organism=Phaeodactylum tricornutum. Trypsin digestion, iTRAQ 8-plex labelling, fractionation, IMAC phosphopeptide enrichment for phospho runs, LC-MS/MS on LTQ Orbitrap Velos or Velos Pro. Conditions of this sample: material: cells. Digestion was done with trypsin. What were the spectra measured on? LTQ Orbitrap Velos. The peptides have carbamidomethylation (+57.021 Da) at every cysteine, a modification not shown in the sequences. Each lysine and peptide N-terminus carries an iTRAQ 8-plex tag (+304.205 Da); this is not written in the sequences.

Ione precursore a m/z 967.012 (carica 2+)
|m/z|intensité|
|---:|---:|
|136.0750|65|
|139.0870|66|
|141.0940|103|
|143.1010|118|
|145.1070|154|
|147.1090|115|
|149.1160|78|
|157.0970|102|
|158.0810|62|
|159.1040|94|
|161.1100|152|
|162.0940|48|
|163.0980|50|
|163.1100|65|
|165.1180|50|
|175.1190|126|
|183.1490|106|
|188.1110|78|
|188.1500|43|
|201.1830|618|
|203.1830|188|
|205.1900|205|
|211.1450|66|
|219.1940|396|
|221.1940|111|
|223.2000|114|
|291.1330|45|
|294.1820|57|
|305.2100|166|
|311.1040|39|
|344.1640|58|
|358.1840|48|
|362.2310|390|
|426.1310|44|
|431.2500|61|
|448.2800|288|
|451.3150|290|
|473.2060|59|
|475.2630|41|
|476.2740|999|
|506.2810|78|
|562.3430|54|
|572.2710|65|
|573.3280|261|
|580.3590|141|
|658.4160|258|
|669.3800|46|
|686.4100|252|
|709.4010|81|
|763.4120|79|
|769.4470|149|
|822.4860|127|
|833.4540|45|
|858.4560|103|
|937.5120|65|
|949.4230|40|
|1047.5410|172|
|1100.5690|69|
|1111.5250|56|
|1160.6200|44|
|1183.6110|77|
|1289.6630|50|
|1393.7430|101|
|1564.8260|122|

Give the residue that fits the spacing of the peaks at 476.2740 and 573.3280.
The spacing of 97.0540 matches proline (P), whose residue mass is 97.0528.

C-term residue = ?
Lysine, i.e. K.

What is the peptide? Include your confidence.
GNPIM[Oxidation]YDLEEK
Estimated probability: 0.99

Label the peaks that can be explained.
* 136.0750 = imm. Y
* 305.2100 = tag ion
* 362.2310 = b1
* 426.1310 = int. M[Oxidation]YD
* 448.2800 = a2
* 451.3150 = y1
* 476.2740 = b2
* 562.3430 = y2-H2O
* 573.3280 = b3
* 580.3590 = y2
* 658.4160 = a4
* 669.3800 = b4-NH3
* 686.4100 = b4
* 709.4010 = y3
* 769.4470 = b5-CH4SO
* 822.4860 = y4
* 833.4540 = b5
* 937.5120 = y5
* 1047.5410 = b7-CH4SO
* 1100.5690 = y6
* 1111.5250 = b7
* 1160.6200 = b8-CH4SO
* 1183.6110 = y7-CH4SO
* 1289.6630 = b9-CH4SO
* 1393.7430 = y9-CH4SO

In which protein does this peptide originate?
Serine hydroxymethyltransferase (PTTT1_LOCUS3759, A0A8J9SY72), residues 154 to 164.